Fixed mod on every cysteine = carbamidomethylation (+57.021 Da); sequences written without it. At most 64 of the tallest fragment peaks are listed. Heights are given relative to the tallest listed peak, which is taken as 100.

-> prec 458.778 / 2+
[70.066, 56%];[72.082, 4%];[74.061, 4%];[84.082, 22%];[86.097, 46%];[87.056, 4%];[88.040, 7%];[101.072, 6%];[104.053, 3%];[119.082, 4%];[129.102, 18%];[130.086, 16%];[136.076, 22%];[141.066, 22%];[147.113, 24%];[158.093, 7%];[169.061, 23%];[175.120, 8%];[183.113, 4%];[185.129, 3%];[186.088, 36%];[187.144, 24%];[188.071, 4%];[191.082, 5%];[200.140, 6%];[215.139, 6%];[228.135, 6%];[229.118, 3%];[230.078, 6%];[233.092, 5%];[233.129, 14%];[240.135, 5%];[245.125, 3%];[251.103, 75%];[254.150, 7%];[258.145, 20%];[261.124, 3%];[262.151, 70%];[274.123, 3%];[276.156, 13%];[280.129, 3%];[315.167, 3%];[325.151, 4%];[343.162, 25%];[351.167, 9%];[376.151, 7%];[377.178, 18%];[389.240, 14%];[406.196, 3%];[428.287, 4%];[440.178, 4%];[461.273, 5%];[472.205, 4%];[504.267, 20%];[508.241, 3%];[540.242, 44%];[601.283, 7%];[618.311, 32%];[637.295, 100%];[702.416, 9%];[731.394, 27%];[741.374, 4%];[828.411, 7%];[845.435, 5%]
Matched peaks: 147.113 = y1, 461.273 = y4, 702.416 = y6, 215.139 = b2, 129.102 = y1-H2O, 130.086 = y1-NH3, 258.145 = y2-NH3, 74.061 = a1, 187.144 = a2, 72.082 = Imm-V, 84.082 = Imm-K-NH3, 86.097 = Imm-L/I, 101.072 = Imm-Q
Leading candidate: TLIQSVQK (0.80)
Measured neutral mass: 915.541 Da
Probable second peptide in the scan: ANLNDLEK [z=2] - 186.088 = b2, 276.156 = y2, 389.240 = y3, 504.267 = y4, 618.311 = y5, 731.394 = y6, 845.435 = y7

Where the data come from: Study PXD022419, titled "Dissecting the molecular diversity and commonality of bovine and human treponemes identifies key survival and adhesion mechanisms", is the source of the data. enzyme=trypsin. Data were collected on Q Exactive.